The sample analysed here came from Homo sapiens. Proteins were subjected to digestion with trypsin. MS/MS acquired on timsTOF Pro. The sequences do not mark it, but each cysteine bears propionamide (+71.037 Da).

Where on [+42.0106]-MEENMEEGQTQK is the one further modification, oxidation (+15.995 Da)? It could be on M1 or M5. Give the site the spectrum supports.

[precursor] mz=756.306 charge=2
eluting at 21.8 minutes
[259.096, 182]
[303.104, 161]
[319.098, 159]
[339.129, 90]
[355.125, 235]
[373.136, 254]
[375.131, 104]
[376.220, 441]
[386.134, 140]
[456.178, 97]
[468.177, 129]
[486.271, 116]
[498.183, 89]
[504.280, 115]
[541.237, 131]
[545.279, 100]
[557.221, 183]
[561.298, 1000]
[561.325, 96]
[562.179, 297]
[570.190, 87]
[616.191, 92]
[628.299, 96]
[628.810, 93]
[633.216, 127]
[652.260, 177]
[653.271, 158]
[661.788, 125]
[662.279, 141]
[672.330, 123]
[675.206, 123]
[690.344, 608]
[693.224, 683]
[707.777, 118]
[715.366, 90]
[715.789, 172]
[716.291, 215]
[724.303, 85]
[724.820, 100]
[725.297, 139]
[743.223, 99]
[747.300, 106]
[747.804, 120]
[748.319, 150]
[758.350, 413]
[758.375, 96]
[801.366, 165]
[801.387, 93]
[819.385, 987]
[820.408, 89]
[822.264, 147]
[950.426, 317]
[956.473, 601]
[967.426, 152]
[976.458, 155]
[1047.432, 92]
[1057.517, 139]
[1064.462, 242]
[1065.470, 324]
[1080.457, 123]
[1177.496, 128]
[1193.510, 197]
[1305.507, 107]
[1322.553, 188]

So it is M1: [+42.0106]-M[+15.9949]EENMEEGQTQK. b4 at 562.179, y8 at 950.426 and y9 at 1064.462 can be explained by M1 but not by M5.

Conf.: 99%
Ion assignments:
b2	319.098
int EEN-H2O	355.125
int EEN	373.136
int ENM	375.131
y3	376.220
y4-H2O	486.271
b4-CH4SO	498.183
y4	504.280
y5	561.298
b4	562.179
y11-NH3++	653.271
y11++	661.788
y6-H2O	672.330
b5-H2O	675.206
y6	690.344
b5	693.224
precursor-CH4SO++	724.303
precursor-H2O++	747.300
precursor-H2O++ iso1	747.804
y7-H2O	801.366
y7	819.385
b6	822.264
y8	950.426
y9-NH3	1047.432
y9	1064.462
y10	1193.510
y11-NH3	1305.507
y11	1322.553